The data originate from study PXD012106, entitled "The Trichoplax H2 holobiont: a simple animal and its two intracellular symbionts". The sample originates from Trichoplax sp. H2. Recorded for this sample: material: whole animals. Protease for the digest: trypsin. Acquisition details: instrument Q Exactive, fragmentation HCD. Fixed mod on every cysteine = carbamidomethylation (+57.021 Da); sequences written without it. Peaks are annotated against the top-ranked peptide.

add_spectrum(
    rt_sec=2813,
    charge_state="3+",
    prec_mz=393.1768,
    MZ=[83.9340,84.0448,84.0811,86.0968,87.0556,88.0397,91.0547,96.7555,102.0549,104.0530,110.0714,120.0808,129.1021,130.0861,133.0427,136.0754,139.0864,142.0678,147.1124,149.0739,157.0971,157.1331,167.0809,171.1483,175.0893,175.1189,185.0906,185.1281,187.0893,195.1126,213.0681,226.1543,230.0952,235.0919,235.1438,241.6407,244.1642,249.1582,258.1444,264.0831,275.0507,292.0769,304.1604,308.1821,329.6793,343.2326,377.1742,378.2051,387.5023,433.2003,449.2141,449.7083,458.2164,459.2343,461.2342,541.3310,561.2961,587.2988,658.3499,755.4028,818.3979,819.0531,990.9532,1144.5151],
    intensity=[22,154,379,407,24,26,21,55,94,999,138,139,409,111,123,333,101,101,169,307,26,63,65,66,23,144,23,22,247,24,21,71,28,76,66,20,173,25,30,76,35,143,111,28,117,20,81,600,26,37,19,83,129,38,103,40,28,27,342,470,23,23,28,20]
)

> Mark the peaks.
84.0448 imm. E-H2O, 84.0811 imm. K-NH3, 102.0549 imm. E, 104.0530 imm. M, 133.0427 imm. C(cam), 175.1189 y1, 235.0919 a2, 304.1604 y2, 329.6793 y5^2+, 378.2051 y6^2+, 387.5023 p-NH3^3+, 433.2003 y3, 449.2141 y7-H2O^2+, 449.7083 y7-NH3^2+, 458.2164 y7^2+, 561.2961 y4, 658.3499 y5, 755.4028 y6

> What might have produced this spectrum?
MMCPPKEER 0.99